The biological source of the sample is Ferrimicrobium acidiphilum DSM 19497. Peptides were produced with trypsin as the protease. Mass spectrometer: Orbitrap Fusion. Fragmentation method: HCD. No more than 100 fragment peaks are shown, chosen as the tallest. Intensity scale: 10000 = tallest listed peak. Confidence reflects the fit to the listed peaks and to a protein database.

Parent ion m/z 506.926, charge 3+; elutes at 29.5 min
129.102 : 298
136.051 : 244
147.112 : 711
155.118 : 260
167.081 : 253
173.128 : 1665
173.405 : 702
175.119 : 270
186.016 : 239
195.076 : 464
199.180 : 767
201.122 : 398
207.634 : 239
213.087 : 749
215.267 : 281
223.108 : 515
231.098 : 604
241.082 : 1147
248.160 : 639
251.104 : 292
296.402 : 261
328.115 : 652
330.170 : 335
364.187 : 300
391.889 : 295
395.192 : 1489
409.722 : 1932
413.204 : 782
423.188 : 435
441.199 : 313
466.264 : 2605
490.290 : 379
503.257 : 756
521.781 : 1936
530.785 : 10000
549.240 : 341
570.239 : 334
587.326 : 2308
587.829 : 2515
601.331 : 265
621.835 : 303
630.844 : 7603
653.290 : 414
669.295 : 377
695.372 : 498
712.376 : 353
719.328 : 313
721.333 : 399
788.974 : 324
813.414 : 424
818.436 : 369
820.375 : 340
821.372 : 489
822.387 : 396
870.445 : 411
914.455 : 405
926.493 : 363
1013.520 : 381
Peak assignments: 147.11 y1, 248.16 y2, 490.29 y4, 818.44 y7, 409.72 y7++, 466.26 y8++, 530.79 y9++, 587.33 y10++, 391.89 y10+++, 630.84 y11++, 914.46 b8, 129.10 y1-H2O, 521.78 y9-H2O++, 621.84 y11-H2O++, 241.08 b2-H2O, 328.12 b3-H2O, 441.20 b4-H2O, 570.24 b5-H2O, 231.10 a2, 173.13 internal SI-CO, 201.12 internal SI, 587.83 y10++ M+1
Peptide call: EESIEIGRDELTK
Certainty: very high, 99%
PTMs: none
Chemical formula: C63H107N17O26
Backbone bonds with an ion: 9 of 12
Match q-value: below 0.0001
Protein: Bifunctional (P)ppGpp synthase/hydrolase RelA (relA, A0A0D8FXI1)
Protein positions: 477-489
Precursor neutral mass: 1517.756 Da
Stretches of unproven order: G7-R8, E10-L11